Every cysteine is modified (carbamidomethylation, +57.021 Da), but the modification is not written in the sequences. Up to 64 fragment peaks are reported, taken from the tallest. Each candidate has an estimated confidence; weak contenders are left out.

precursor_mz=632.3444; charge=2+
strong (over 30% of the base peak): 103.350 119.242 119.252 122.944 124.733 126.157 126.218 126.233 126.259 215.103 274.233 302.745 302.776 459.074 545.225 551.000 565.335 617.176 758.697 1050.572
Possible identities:
* VDLEELISAFK [60%]
* none of these [40%]
Ions assigned: b2 = 215.103, y5 = 565.335

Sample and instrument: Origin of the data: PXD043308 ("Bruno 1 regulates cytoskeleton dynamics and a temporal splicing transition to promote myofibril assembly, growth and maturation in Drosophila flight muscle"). The sample was taken from Drosophila melanogaster. Sample details: material: flight muscle. Digestion was done with trypsin. Measured on Q Exactive HF (HCD).